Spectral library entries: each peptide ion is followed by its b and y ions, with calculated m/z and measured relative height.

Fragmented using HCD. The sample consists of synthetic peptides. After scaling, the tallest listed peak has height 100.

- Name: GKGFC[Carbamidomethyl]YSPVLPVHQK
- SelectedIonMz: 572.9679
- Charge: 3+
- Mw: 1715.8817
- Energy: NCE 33
147.11/2.9 <y1>
186.12/6.5 <b2>
243.15/0.5 <b3>
275.17/6.3 <y2>
275.63/0.6 <b5^2+>
304.68/26.0 <y5^2+>
357.16/1.0 <b6^2+>
361.22/4.4 <y6^2+>
390.21/1.9 <b4>
400.67/5.9 <b7^2+>
412.23/30.4 <y3>
449.20/8.8 <b8^2+>
459.28/4.8 <y8^2+>
498.73/1.3 <b9^2+>
502.80/0.5 <y9^2+>
511.30/8.8 <y4>
550.24/6.7 <b5>
608.35/100.0 <y5>
713.31/7.4 <b6>
721.44/28.8 <y6>
721.87/0.4 <b13^2+>
800.34/22.6 <b7>
820.50/6.1 <y7>
897.39/1.5 <b8>
917.56/17.0 <y8>
996.46/29.9 <b9>
1004.59/2.6 <y9>
1109.54/4.1 <b10>
1167.65/0.8 <y10>
1305.67/0.7 <b12>
$$$$

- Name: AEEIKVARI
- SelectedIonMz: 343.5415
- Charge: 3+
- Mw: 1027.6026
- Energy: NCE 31
132.10/2.5 <y1>
201.09/17.8 <b2>
288.20/5.0 <y2>
293.71/23.2 <y5^2+>
330.13/4.7 <b3>
350.25/4.6 <y6^2+>
359.24/50.6 <y3>
458.31/100.0 <y4>
479.29/3.9 <y8^2+>
586.40/91.7 <y5>
699.49/23.5 <y6>
$$$$

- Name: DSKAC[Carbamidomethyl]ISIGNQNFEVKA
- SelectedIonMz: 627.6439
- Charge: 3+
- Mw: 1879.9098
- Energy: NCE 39
166.08/2.7 <b3^2+>
203.07/7.0 <b2>
218.15/100.0 <y2>
281.62/5.9 <b5^2+>
317.22/30.8 <y3>
331.16/9.8 <b3>
381.68/20.9 <b7^2+>
402.20/32.3 <b4>
446.26/18.4 <y4>
562.23/62.5 <b5>
593.33/21.7 <y5>
675.31/30.0 <b6>
707.37/15.4 <y6>
762.35/30.3 <b7>
835.43/8.1 <y7>
932.45/6.0 <b9>
949.47/8.9 <y8>
1006.50/27.9 <y9>
$$$$

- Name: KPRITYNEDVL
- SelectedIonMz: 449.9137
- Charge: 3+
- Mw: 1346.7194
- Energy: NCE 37
132.10/100.0 <y1>
231.17/5.5 <y2>
380.23/7.0 <b6^2+>
382.26/3.2 <b3>
437.25/23.5 <b7^2+>
495.34/3.2 <b4>
501.77/14.9 <b8^2+>
559.29/21.9 <b9^2+>
596.39/5.5 <b5>
759.45/15.5 <b6>
873.49/21.1 <b7>
1002.54/5.6 <b8>
1117.56/44.9 <b9>
$$$$

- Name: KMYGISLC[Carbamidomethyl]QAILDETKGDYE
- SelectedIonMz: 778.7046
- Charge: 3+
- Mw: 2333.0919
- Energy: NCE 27
148.06/84.8 <y1>
311.12/21.4 <y2>
477.23/12.2 <b8^2+>
480.23/8.7 <b4>
535.24/14.1 <y9^2+>
541.26/15.9 <b9^2+>
576.78/54.1 <b10^2+>
593.31/40.1 <b5>
611.27/21.8 <y5>
633.32/12.5 <b11^2+>
680.34/10.8 <b6>
712.31/39.7 <y6>
793.43/23.7 <b7>
841.36/25.4 <y7>
862.42/7.5 <b15^2+>
953.46/15.7 <b8>
956.38/92.6 <y8>
1012.49/36.5 <b18^2+>
1069.47/100.0 <y9>
1081.52/10.6 <b9>
1094.03/17.4 <b19^2+>
1152.55/48.2 <b10>
1182.55/34.3 <y10>
1265.64/25.0 <b11>
$$$$

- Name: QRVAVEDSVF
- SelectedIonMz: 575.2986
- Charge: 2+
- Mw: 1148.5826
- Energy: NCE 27
166.09/51.4 <y1>
265.15/13.6 <y2>
277.67/0.7 <b5^2+>
285.17/2.7 <b2>
342.20/6.4 <b6^2+>
352.19/0.6 <y3>
384.24/1.3 <b3>
399.71/14.5 <b7^2+>
443.22/41.3 <b8^2+>
455.27/5.8 <b4>
492.76/2.3 <b9^2+>
554.34/24.4 <b5>
683.38/17.0 <b6>
766.36/0.5 <y7>
798.41/24.1 <b7>
885.44/100.0 <b8>
984.51/54.3 <b9>
$$$$

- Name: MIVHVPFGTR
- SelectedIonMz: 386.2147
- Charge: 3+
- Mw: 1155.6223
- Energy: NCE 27
175.12/4.4 <y1>
241.13/2.5 <b4^2+>
245.13/6.0 <b2>
276.17/1.1 <y2>
289.16/30.8 <y5^2+>
290.67/0.8 <b5^2+>
333.19/19.2 <y3>
338.69/0.6 <y6^2+>
339.19/0.5 <b6^2+>
344.20/1.2 <b3>
407.22/16.3 <y7^2+>
456.76/6.8 <y8^2+>
480.26/24.9 <y4>
481.26/24.7 <b4>
513.30/5.0 <y9^2+>
577.31/100.0 <y5>
580.33/6.0 <b5>
676.38/23.7 <y6>
677.38/8.3 <b6>
813.44/6.8 <y7>
$$$$

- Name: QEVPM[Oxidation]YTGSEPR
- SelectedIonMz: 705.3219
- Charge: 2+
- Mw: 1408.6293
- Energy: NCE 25
175.12/1.3 <y1>
258.11/29.2 <b2>
272.17/11.2 <y2>
357.18/36.6 <b3>
401.21/1.0 <y3>
454.23/0.2 <b4>
478.71/0.5 <y8^2+>
488.25/0.8 <y4>
527.24/100.0 <y9^2+>
545.27/7.4 <y5>
576.77/14.3 <y10^2+>
601.27/0.4 <b5>
646.32/7.8 <y6>
764.33/0.5 <b6>
809.38/6.9 <y7>
865.38/0.7 <b7>
956.41/2.6 <y8>
1053.47/66.7 <y9>
1138.47/0.9 <b10>
1152.54/7.6 <y10>
1235.52/0.2 <b11>
1281.58/0.5 <y11>
$$$$